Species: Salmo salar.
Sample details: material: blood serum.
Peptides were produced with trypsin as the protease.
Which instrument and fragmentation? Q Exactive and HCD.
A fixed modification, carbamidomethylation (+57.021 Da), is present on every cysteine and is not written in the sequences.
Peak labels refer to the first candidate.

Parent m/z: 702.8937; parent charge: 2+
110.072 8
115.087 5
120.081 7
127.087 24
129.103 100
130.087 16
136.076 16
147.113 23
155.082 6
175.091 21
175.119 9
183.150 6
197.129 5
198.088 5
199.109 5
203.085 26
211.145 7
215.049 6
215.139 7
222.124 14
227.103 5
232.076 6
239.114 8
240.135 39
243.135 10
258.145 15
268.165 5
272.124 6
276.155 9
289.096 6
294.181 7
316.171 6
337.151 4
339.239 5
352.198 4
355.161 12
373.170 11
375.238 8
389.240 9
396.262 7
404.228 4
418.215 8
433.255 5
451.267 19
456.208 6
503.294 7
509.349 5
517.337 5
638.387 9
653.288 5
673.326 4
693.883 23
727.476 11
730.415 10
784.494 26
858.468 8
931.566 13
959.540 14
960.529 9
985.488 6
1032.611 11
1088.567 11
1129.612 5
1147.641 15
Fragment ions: 147.113 -> y1, 276.155 -> y2, 389.240 -> y3, 517.337 -> y4, 727.476 -> y6, 784.494 -> y7, 931.566 -> y8, 1032.611 -> y9, 1147.641 -> y10, 258.145 -> b2, 373.170 -> b3, 1129.612 -> b10, 129.103 -> y1-H2O, 130.087 -> y1-NH3, 240.135 -> b2-H2O, 355.161 -> b3-H2O, 456.208 -> b4-H2O, 693.883 -> precursor-H2O++, 268.165 -> internal GPL, 339.239 -> internal PLK, 396.262 -> internal GPLK, 120.081 -> imm F
Ranking:
#1 EKDTFGPLKLEK (fairly confident, 90%)
Modified residues: none
Formula: C64H105N15O20
Calculated mass: 1403.7660 Da
Mass error: +4.8 ppm
Bonds covered: 9 of 11
Taxon: Salmo salar
Measured neutral mass: 1403.773 Da
Likely also present: AMLETQNIQTVR (2+, m/z 702.37): 175.119 -> y1, 203.085 -> b2, 316.171 -> b3, 375.238 -> y3, 503.294 -> y4, 1088.567 -> y9